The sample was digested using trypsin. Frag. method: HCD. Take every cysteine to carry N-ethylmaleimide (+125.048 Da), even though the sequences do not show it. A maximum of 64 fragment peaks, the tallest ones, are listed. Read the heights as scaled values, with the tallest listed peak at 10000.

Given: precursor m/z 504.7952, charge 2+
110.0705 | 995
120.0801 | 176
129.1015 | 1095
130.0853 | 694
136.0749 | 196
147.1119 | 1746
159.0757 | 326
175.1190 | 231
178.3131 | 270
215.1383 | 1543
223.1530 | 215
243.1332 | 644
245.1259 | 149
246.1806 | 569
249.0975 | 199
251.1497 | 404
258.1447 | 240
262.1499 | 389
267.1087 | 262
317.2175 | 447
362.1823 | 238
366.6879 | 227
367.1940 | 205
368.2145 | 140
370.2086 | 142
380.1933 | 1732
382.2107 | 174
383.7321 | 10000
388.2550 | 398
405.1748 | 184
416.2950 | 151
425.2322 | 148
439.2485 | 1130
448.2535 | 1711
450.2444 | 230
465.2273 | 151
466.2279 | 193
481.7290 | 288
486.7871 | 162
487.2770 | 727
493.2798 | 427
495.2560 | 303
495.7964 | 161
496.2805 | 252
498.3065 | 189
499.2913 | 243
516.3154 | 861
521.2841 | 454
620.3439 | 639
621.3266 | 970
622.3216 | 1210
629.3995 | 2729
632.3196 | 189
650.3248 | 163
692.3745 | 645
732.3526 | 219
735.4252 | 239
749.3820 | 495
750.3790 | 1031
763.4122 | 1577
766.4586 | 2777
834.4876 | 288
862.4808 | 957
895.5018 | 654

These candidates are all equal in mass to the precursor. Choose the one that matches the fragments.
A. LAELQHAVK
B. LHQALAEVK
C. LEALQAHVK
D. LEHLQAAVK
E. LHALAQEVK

Final answer: D, LEHLQAAVK.

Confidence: firm
Ions assigned: 110.0705 [imm. H], 129.1015 [y1-H2O], 130.0853 [y1-NH3], 147.1119 [y1], 215.1383 [a2], 243.1332 [b2], 246.1806 [y2], 249.0975 [int(EH-H2O)], 251.1497 [int(HL)], 267.1087 [int(EH)], 317.2175 [y3], 362.1823 [b3-H2O], 370.2086 [int(QAAV)], 380.1933 [b3], 382.2107 [b7²⁺], 383.7321 [y7²⁺], 388.2550 [y4], 439.2485 [y8-H2O²⁺], 448.2535 [y8²⁺], 450.2444 [int(HLQA)], 493.2798 [b4], 495.7964 [prec-H2O²⁺], 496.2805 [prec-NH3²⁺], 499.2913 [y5-NH3], 516.3154 [y5], 629.3995 [y6], 692.3745 [b6], 763.4122 [b7], 766.4586 [y7], 834.4876 [a8], 862.4808 [b8], 895.5018 [y8]